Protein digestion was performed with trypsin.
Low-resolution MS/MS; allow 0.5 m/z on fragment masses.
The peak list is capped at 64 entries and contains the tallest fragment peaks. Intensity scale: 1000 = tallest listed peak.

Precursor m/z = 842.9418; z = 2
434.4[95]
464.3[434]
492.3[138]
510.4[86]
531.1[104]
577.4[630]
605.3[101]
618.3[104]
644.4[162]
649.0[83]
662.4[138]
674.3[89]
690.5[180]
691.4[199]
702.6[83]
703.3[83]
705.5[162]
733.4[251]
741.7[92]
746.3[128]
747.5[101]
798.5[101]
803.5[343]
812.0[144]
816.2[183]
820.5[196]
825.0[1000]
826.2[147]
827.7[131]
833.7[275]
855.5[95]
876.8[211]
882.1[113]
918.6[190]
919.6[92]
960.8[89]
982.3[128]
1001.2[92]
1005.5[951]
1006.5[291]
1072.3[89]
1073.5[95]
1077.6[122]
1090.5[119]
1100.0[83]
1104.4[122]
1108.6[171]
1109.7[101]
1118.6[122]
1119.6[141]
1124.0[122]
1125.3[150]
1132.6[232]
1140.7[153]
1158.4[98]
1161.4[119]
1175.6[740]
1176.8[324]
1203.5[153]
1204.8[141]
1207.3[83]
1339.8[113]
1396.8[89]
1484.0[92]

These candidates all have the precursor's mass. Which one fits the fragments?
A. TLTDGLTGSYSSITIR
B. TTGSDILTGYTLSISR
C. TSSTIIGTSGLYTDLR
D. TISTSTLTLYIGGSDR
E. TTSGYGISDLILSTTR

Choice E (TTSGYGISDLILSTTR). The counts of b and y ions that match are 2 for A, 1 for B, 1 for C, 2 for D and 12 for E.

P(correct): 0.99
Peak assignments: 464.3 = y4 | 492.3 = b5-H2O | 510.4 = b5 | 577.4 = y5 | 662.4 = b7-H2O | 690.5 = y6 | 803.5 = y7 | 918.6 = y8 | 919.6 = y8 iso1 | 1005.5 = y9 | 1006.5 = y9 iso1 | 1108.6 = b11 | 1109.7 = b11 iso1 | 1118.6 = y10 | 1175.6 = y11 | 1176.8 = y11 iso1